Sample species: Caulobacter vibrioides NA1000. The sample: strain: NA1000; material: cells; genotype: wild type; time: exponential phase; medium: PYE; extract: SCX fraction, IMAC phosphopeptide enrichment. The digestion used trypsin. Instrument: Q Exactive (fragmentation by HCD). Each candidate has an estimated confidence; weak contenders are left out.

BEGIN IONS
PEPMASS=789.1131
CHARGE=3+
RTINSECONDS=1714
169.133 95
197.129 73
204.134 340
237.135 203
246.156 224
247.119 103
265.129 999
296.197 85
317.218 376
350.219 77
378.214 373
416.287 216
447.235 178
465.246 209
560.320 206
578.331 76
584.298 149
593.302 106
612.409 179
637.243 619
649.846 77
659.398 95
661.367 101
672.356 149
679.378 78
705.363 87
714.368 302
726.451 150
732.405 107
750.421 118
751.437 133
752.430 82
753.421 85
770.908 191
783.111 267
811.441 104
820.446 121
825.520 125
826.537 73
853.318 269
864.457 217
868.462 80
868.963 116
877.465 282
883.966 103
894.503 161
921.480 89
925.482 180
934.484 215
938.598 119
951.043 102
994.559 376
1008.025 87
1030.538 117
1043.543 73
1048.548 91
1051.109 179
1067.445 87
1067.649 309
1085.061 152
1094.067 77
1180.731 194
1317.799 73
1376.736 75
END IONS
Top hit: (+27.99)-VHLSLTANPSHLEIVNPVVIGK
Chance of being right: 0.90
Other contenders: none found
PTMs: formylation on the N-terminus
Theoretical neutral mass: 2364.3165 Da
Precursor mass error: +0.4 ppm
Intensity explained: 76%
Backbone bonds with an ion: 17 of 21
Protein's organism: Caulobacter vibrioides
Stretches of unproven order: V1-H2, P9-S10, P17-V18, G21-K22
Assigned peaks: y2 (204.134), y3 (317.218), y4 (416.287), y6 (612.409), y7 (726.451), y8 (825.520), y9 (938.598), y10 (1067.649), y11 (1180.731), y12 (1317.799), y12++ (659.398), y14++ (751.437), y17++ (894.503), y18++ (951.043), y19++ (994.559), y20++ (1051.109), b2 (265.129), b3 (378.214), b4 (465.246), b5 (578.331), b6 (679.378), b7 (750.421), b8 (864.457), b10 (1048.548), b11++ (593.302), b12++ (649.846), b13++ (714.368), b14++ (770.908), b15++ (820.446), b16++ (877.465), b2-H2O (247.119), b4-H2O (447.235), b5-H2O (560.320), b6-H2O (661.367), b7-H2O (732.405), b10-H2O (1030.538), b11-H2O++ (584.298), b13-H2O++ (705.363), b15-H2O++ (811.441), b16-H2O++ (868.462), a2 (237.135), a3 (350.219), precursor-H2O+++ (783.111), internal PV-CO (169.133), internal PV (197.129), internal PVV (296.197), b16-H2O++ iso1 (868.963)